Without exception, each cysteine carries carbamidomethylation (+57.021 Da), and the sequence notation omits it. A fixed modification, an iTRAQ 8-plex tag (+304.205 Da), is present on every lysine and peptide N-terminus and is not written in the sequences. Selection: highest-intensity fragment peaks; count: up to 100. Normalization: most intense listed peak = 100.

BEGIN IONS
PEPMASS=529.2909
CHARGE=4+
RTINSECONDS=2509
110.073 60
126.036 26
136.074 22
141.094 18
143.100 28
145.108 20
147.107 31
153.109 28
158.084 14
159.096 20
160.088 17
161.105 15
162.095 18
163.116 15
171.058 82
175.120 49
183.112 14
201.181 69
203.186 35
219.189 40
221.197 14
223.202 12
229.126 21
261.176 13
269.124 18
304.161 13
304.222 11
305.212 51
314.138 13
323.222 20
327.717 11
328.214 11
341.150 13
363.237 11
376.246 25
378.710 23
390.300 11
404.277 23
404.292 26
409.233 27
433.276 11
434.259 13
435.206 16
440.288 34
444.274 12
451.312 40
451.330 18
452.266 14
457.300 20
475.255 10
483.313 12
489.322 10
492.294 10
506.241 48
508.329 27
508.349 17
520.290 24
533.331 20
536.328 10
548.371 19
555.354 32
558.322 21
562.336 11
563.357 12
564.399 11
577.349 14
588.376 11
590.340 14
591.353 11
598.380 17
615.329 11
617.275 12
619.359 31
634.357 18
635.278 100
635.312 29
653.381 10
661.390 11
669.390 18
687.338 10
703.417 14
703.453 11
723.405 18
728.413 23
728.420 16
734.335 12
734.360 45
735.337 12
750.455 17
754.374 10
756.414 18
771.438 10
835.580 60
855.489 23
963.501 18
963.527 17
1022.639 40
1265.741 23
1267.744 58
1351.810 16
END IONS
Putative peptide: VKEGMNIVEAMER - confident, 99%
Formula: C76[13C]14H156N24[15N]2O27S2 | Precursor mass error: -6.6 ppm | Protein: Peptidyl-prolyl cis-trans isomerase A (Ppia, P17742) | Location: 132-144 | Precursor neutral mass: 2113.134 Da
Fragment assignments:
175.120,y1
304.161,y2
305.212,whole tag
404.277,b1
435.206,y3
483.313,b3++
506.241,y4
577.349,b5++
617.275,y5-H2O
634.357,b6++
635.278,y5
734.360,y6
1022.639,b4
1267.744,b6

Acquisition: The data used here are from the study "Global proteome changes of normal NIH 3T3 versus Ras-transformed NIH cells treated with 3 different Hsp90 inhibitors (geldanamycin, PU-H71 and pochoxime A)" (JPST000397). The origin of the sample is Mus musculus. Sample details: material: cultured fibroblast cells; time: 24 h treatment; medium: DMEM with 10% fetal bovine serum; mixed in run: normal NIH-3T3 and Ras-transformed NIH-3T3 cells treated with vehicle (DMSO), geldanamycin, PU-H71 or pochoxime A. Proteins were cut into peptides with trypsin. Note that the instrument was TripleTOF 5600.